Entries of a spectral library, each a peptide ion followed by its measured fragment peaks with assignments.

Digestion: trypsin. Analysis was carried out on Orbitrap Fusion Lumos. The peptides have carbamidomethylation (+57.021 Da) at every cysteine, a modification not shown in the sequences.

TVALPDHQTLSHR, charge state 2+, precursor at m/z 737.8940
[110.071, 3] (Imm-H)
[129.102, 2]
[157.133, 2]
[173.128, 16] (a2)
[175.119, 7] (y1)
[192.570, 1]
[201.123, 27] (b2)
[272.160, 43] (b3)
[286.138, 1]
[312.176, 2] (y2)
[325.123, 1]
[357.251, 2] (a4)
[358.207, 1]
[385.244, 3] (b4)
[396.056, 1]
[396.328, 1]
[399.211, 2] (y3)
[422.213, 1]
[435.229, 1]
[478.206, 2] (int PDHQ)
[497.250, 3] (y8 2+)
[512.295, 2] (y4)
[613.341, 7] (y5)
[637.829, 4] (y11 2+)
[741.394, 6] (y6)
[742.411, 2]
[878.458, 32] (y7)
[916.429, 2]
[993.489, 7] (y8)
[1072.511, 5]
[1072.526, 9] (y9-H2O)
[1090.536, 100] (y9)
[1203.618, 11] (y10)
[1274.664, 6] (y11)
[1474.768, 17] (prec)
Chance of being right: 99%

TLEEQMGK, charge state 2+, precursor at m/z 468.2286
[101.071, 9] (Imm-Q)
[102.055, 1] (Imm-E)
[104.052, 1] (Imm-M)
[110.071, 1]
[129.102, 7] (y1-H2O)
[130.086, 3] (y1-NH3)
[142.122, 2]
[143.118, 7]
[147.112, 6] (y1)
[169.133, 3]
[171.113, 4]
[175.119, 1]
[186.124, 2] (y2-H2O)
[187.144, 100] (a2)
[197.129, 2] (b2-H2O)
[199.179, 1]
[204.134, 10] (y2)
[215.085, 5]
[215.138, 15] (b2)
[240.097, 1] (int EQ-H2O)
[241.081, 3] (int EE-H2O)
[243.134, 2] (int LE)
[258.108, 3] (int EQ)
[259.090, 2] (int EE)
[260.105, 1] (int QM)
[260.196, 1]
[317.129, 2] (int QMG)
[318.118, 1]
[335.175, 17] (y3)
[351.129, 1]
[369.139, 12] (int EEQ-H2O)
[387.149, 14] (int EEQ)
[417.704, 1] (y7 2+)
[445.222, 3] (y4-H2O)
[446.207, 8] (y4-NH3)
[457.185, 1]
[463.233, 6] (y4)
[518.192, 1] (int EEQM)
[542.274, 1]
[570.268, 4]
[574.264, 4] (y5-H2O)
[592.275, 14] (y5)
[615.382, 2]
[650.254, 4]
[651.256, 13]
[686.279, 1]
[703.305, 16] (y6-H2O)
[708.305, 2]
[721.316, 57] (y6)
[763.335, 1]
[764.339, 7]
[829.459, 5]
[834.399, 6] (y7)
[835.388, 4]
[836.365, 1]
Chance of being right: 99%

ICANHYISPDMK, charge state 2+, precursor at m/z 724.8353
[104.053, 11] (Imm-M)
[110.071, 8] (Imm-H)
[119.081, 7]
[129.102, 25] (y1-H2O)
[130.086, 15] (y1-NH3)
[131.118, 13]
[133.043, 7] (Imm-C(cam))
[147.112, 36] (y1)
[173.128, 46] (int IS-CO)
[175.119, 16]
[201.123, 28] (int IS)
[213.087, 15] (int PD)
[232.110, 7]
[254.147, 11]
[257.094, 6]
[262.085, 16]
[270.144, 6]
[274.121, 21] (b2)
[278.152, 79] (y2)
[284.159, 6]
[290.145, 6]
[300.121, 18] (int SPD)
[302.169, 9]
[323.145, 6] (int ANH)
[361.155, 6]
[393.181, 7] (y3)
[444.190, 8]
[476.224, 7]
[486.209, 7] (int ANHY)
[490.232, 37] (y4)
[568.263, 21] (a5)
[577.264, 41] (y5)
[596.260, 27] (b5)
[613.280, 8]
[624.773, 13]
[646.243, 9]
[690.345, 18] (y6)
[700.316, 17]
[714.298, 6]
[731.326, 21] (a6)
[742.294, 9] (b6-NH3)
[759.323, 46] (b6)
[787.346, 36]
[844.396, 9]
[853.414, 30] (y7)
[870.378, 8]
[872.406, 32] (b7)
[888.394, 100]
[941.423, 16] (b8-H2O)
[959.434, 19] (b8)
[987.461, 50]
[990.467, 19] (y8)
[1058.430, 12]
[1104.505, 7] (y9)
[1147.492, 53]
[1154.507, 7]
[1171.518, 29] (b10)
[1175.552, 15] (y10)
[1230.529, 6]
[1248.539, 31]
[1318.556, 8] (y11-NH3)
[1335.580, 29] (y11)
[1431.636, 9]
[1448.664, 43] (prec)
Chance of being right: 99%

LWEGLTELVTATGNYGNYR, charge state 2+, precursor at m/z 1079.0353
[102.055, 11] (Imm-E)
[132.104, 10]
[136.075, 26] (Imm-Y)
[138.428, 10]
[141.102, 24]
[159.092, 18] (Imm-W)
[175.118, 43] (y1)
[175.688, 13]
[187.086, 15]
[208.009, 12]
[248.922, 14]
[272.175, 35] (a2)
[300.166, 27] (b2)
[316.129, 15] (int WE)
[373.146, 14]
[383.196, 23]
[392.975, 15]
[393.085, 14]
[419.242, 17]
[442.056, 14]
[458.344, 14]
[465.554, 15]
[474.301, 12]
[509.250, 17] (y4)
[534.274, 18]
[643.333, 17]
[843.374, 22] (y7)
[878.423, 22]
[944.416, 30] (y8)
[1015.459, 27] (y9)
[1116.506, 100] (y10)
[1215.582, 82] (y11)
[1329.663, 21]
[1558.748, 22] (y14)
[1559.738, 24] (y14 isotope)
[1606.712, 37]
[1728.798, 15]
Chance of being right: 99%

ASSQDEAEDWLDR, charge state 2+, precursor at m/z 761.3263
[101.071, 10] (Imm-Q)
[102.055, 25] (Imm-E)
[105.066, 10]
[127.086, 25]
[129.102, 10]
[131.081, 8] (a2)
[147.112, 17]
[155.081, 21]
[159.076, 13] (b2)
[175.119, 42] (y1)
[215.085, 9]
[215.139, 13]
[216.098, 24]
[218.149, 17]
[225.123, 11]
[228.097, 10] (b3-H2O)
[233.094, 17]
[241.081, 30]
[243.078, 11]
[243.133, 35]
[244.093, 12]
[259.091, 60]
[261.090, 39]
[276.166, 10]
[284.123, 16]
[290.144, 14] (y2)
[301.113, 11]
[331.124, 15] (int SQD)
[331.233, 21]
[342.127, 23]
[352.112, 9]
[354.165, 35]
[370.124, 24]
[372.121, 21]
[372.176, 25]
[388.135, 30]
[390.132, 25]
[399.151, 19]
[403.228, 20] (y3)
[427.148, 9]
[483.210, 15]
[492.293, 19]
[501.339, 10]
[519.172, 15]
[589.308, 64] (y4)
[639.403, 9]
[704.333, 46] (y5)
[709.437, 10]
[710.437, 10]
[717.402, 8]
[823.516, 11]
[833.373, 51] (y6)
[904.414, 92] (y7)
[951.579, 9]
[1015.444, 14] (y8-H2O)
[1022.612, 17]
[1033.452, 53] (y8)
[1091.515, 10]
[1122.655, 13]
[1148.480, 100] (y9)
[1191.573, 17]
[1238.677, 9]
[1258.534, 15] (y10-H2O)
[1363.556, 10] (y11)
Chance of being right: 99%